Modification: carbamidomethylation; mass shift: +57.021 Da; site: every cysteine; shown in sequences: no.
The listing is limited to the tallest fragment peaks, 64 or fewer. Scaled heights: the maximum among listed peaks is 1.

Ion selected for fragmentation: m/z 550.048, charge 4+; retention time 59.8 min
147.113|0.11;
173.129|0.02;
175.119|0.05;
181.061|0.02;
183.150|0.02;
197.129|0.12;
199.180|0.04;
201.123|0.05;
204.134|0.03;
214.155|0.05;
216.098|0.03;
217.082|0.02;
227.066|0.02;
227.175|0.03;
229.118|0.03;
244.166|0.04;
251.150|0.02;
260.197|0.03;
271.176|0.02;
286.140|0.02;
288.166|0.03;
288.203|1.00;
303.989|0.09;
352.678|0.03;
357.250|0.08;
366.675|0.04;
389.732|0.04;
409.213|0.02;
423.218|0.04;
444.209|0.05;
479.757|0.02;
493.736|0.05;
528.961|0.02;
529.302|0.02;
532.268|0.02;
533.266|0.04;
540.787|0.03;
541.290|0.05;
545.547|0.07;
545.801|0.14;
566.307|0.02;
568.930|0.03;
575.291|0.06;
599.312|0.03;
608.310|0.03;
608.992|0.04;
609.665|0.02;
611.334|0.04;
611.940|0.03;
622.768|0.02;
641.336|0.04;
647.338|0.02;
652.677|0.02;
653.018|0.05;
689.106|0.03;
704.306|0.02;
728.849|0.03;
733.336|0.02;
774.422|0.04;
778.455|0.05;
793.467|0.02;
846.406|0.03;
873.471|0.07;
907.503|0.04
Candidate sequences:
- QINQEHLISQVEGHQVPLK	highly likely, 90%
Formula: C96H157N29O30
Theoretical neutral mass: 2196.1651 Da
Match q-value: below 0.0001
Source protein: EKC/KEOPS complex subunit TPRKB (TPRKB, E1BN75)
Protein positions: 237-255
Protein's organism: Bos taurus
Measured neutral mass: 2196.163 Da
Order not shown by the fragments: Q1-I2, N3-E5, H6-I8, S9-V11, G13-V16
Annotation: precursor-H2O++++ M+1 = 545.80, y1 = 147.11, y3 = 357.25, precursor-H2O++++ = 545.55, y7 = 778.46, internal SQVE = 444.21, a2 = 214.16, y11++ = 611.33, b7-H2O++ = 423.22, y8 = 907.50, y7++ = 389.73, b6-H2O++ = 366.68, b7-NH3 = 846.41, y2 = 260.20, y17+++ = 652.68, internal VEG = 286.14, y14+++ = 528.96, b8-H2O++ = 479.76

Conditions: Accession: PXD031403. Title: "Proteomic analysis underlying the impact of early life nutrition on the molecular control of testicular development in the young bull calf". The origin of the sample is Bos taurus. Sample conditions: material: testes parenchyma. Proteins were proteolysed with trypsin. Mass spectrometer Q Exactive, fragmentation HCD.